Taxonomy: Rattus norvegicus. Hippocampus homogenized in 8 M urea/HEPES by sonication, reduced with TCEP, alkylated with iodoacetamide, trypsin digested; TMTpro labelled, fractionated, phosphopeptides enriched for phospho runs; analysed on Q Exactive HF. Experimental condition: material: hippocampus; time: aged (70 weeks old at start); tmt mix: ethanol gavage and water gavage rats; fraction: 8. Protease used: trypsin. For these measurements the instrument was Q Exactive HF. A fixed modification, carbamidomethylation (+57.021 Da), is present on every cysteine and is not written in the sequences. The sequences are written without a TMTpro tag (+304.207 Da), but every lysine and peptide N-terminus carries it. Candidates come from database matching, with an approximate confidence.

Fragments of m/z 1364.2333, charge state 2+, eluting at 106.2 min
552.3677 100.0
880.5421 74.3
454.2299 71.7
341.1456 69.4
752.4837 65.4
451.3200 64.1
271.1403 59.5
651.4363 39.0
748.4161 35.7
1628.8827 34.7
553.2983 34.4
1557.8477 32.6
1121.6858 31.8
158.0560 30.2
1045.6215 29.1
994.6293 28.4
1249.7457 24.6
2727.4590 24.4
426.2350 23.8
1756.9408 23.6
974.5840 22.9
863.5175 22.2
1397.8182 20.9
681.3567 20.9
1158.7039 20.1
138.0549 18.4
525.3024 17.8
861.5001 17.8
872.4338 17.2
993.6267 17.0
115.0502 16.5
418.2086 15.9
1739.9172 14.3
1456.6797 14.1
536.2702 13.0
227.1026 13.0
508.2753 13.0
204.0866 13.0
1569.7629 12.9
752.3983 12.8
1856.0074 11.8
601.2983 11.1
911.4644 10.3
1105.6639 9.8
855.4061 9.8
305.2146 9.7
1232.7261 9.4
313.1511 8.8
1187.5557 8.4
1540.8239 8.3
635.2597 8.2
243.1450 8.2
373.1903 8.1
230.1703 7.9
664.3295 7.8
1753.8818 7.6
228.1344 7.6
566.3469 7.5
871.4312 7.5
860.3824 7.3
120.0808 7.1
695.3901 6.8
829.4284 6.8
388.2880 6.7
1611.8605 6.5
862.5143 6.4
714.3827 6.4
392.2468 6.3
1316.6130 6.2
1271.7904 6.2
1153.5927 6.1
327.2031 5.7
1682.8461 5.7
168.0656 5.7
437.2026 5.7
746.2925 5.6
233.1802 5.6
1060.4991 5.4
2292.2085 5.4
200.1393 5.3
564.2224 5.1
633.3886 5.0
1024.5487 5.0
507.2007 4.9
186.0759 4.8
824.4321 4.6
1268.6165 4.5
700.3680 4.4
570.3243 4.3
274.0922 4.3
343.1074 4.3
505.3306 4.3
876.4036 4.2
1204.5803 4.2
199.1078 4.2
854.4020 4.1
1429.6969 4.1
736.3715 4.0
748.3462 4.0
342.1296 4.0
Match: SLQDIIAILGMDELSEEDK (near certain)
Modifications: only the fixed ones; Formula: C106[13C]14H201N23[15N]4O41S; Calculated monoisotopic mass: 2726.4545 Da; Mass error: -0.9 ppm; Explained intensity: 22%; Backbone bonds with an ion: 17 of 18; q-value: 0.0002; Measured neutral mass: 2726.452 Da; Order not shown by the fragments: G10-M11
Matched peaks: 451.3200 is y1, 566.3469 is y2, 695.3901 is y3, 824.4321 is y4, 911.4644 is y5, 1024.5487 is y6, 1153.5927 is y7, 1268.6165 is y8, 1456.6797 is y10, 1569.7629 is y11, 1682.8461 is y12, 1753.8818 is y13, 392.2468 is b1, 505.3306 is b2, 633.3886 is b3, 748.4161 is b4, 861.5001 is b5, 974.5840 is b6, 1045.6215 is b7, 1158.7039 is b8, 1271.7904 is b9, 1557.8477 is b12-NH3, 2727.4590 is precursor, 305.2146 is cleaved tag